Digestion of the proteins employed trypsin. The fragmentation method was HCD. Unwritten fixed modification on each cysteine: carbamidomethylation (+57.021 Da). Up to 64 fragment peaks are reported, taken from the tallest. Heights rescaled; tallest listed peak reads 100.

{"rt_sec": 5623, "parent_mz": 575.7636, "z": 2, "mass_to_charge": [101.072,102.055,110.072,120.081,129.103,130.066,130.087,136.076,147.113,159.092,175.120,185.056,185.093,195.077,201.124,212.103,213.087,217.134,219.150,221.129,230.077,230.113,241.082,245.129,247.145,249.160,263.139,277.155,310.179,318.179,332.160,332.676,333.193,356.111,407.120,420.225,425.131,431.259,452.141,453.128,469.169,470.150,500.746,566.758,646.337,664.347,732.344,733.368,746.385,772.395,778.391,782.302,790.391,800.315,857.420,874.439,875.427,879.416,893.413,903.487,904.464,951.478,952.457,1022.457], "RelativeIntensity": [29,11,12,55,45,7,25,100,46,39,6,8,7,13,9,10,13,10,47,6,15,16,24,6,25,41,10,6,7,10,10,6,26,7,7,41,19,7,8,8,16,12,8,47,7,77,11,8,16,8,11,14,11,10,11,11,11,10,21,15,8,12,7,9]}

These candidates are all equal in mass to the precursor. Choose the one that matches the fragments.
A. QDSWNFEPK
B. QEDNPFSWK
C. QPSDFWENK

Option B: QEDNPFSWK. In terms of matched b and y ions, the counts are 2 for A, 8 for B and 2 for C.

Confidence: 99%
Peak labels:
101.072	a1
102.055	immonium E
120.081	immonium F
129.103	y1-H2O
130.087	y1-NH3
147.113	y1
159.092	immonium W
212.103	int. NP
217.134	int. PF-CO
230.077	int. DN
230.113	a2
241.082	b2-NH3
245.129	int. PF
332.160	int. PFS
332.676	y5^2
333.193	y2
356.111	b3-NH3
420.225	y3
469.169	b4-H2O
470.150	b4-NH3
566.758	p-H2O^2
646.337	y5-H2O
664.347	y5
778.391	y6
800.315	b7-H2O
893.413	y7
1022.457	y8